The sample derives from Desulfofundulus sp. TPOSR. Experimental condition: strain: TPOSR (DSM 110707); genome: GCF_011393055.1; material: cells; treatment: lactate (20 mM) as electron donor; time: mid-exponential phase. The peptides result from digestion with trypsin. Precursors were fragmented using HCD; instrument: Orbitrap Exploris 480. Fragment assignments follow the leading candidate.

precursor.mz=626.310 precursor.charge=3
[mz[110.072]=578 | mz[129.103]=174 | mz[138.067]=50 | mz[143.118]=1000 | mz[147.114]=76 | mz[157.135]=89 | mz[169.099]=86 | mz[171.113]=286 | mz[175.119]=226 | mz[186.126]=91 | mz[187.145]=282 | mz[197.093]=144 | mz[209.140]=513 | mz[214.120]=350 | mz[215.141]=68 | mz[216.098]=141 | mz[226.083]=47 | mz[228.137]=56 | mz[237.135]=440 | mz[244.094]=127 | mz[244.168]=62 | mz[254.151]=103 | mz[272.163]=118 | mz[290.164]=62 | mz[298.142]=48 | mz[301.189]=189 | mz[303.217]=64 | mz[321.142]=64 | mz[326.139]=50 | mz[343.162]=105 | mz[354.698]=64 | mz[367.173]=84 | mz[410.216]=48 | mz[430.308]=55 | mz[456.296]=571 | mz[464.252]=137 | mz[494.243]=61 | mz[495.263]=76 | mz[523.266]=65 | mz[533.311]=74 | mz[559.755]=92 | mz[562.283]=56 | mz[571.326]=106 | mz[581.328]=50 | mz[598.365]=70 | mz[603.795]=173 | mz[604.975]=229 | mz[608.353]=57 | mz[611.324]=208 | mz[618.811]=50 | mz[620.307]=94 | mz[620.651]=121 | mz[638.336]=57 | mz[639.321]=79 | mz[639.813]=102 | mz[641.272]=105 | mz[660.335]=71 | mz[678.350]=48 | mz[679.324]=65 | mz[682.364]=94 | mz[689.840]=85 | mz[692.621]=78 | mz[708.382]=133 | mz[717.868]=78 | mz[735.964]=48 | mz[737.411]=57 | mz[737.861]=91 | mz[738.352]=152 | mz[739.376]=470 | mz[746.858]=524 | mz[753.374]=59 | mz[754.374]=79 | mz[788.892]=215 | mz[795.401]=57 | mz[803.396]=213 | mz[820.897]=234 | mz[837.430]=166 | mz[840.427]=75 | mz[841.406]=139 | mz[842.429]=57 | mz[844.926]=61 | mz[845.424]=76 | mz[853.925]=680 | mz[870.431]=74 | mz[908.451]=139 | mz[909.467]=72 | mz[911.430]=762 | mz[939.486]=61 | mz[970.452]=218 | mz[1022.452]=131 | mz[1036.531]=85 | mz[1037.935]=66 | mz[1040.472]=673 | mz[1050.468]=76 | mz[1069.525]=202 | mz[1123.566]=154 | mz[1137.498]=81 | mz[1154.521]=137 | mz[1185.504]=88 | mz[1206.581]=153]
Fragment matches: {"175.12": "y1", "456.30": "y4", "571.33": "y5", "708.38": "y6", "354.70": "y6(2+)", "837.43": "y7", "908.45": "y8", "1036.53": "y9", "1123.57": "y10", "562.28": "y10(2+)", "618.81": "y11(2+)", "820.90": "y15(2+)", "870.43": "y16(2+)", "237.14": "b2", "494.24": "b5", "641.27": "b6", "321.14": "b6(2+)", "754.37": "b7", "841.41": "b8", "1040.47": "b10", "410.22": "y7-H2O(2+)", "788.89": "y15-CH4SO(2+)", "290.16": "b3-H2O", "1022.45": "b10-H2O", "209.14": "a2", "604.98": "p-CH4SO(3+)", "620.31": "p-H2O(3+)", "110.07": "imm H"}
Call: HVAADM(ox)LSQAEHDPLAR
Probability: 90%
Modified residues: oxidation on M6
Formula: C78H125N25O27S
Cleavages seen: 12 of 16
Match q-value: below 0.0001
Source protein: Histidinol dehydrogenase (hisD, A0A1M6IUS5)
Order not shown by the fragments: A3-D5, P14-A16
Probably mixed in: VNEGDGAFYGPK, charge 2, m/z 627.30; its peaks: y1 147.11, b2 214.12, y2 244.17, y3 301.19, b3 343.16, y4 464.25, y5 611.32, y6 682.36, y9 911.43, y11 1154.52